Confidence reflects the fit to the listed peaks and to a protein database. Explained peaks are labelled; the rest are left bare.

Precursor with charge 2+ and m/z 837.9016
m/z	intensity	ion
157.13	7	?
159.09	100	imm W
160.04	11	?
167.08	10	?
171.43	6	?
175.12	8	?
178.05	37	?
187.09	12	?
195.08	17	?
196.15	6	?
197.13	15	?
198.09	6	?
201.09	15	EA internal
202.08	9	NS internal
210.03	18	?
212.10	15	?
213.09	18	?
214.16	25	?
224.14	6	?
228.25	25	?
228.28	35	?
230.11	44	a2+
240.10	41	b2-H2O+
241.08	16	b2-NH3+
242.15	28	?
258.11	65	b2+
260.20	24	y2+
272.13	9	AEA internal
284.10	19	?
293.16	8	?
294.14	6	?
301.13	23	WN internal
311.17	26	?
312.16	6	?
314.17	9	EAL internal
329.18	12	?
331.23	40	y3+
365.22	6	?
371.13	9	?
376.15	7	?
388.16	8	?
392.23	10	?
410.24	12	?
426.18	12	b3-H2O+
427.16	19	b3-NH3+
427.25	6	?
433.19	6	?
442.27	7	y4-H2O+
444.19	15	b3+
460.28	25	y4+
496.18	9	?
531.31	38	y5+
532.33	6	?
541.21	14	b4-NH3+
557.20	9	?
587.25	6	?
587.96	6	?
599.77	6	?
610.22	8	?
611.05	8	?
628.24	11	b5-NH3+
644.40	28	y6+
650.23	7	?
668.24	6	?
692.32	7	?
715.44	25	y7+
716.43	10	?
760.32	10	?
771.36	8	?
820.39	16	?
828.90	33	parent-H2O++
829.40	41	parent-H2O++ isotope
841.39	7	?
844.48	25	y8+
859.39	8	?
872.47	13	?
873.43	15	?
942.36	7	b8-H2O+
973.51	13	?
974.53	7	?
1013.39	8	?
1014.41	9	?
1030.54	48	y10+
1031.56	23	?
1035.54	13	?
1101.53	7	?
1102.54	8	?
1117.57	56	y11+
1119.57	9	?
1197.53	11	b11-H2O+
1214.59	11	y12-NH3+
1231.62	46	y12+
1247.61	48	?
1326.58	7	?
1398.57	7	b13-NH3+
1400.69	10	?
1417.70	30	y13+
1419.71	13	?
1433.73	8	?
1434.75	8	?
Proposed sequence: QEWNSGEEALAEALK
Est. probability: 99%
Elemental formula: C72H111N19O27
Monoisotopic mass: 1673.7897 Da
Mass error: -0.6 ppm
Explained intensity: 53%
Bonds covered: 11 of 14
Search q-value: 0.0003
Measured neutral mass: 1673.789 Da
Residues the ladder does not order: Q1-E2, G6-E7, L14-K15
Likely also present: QLSVPDYPSEAILDK (2+, m/z 837.94): b2+ (242.15), b3+ (329.18), y8+ (872.47), y9+ (1035.54), y11+ (1247.61), y13+ (1433.73)

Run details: The sample material stems from Temnothorax nylanderi. The proteins underwent trypsin digestion. Acquisition details: instrument Q Exactive HF, fragmentation HCD.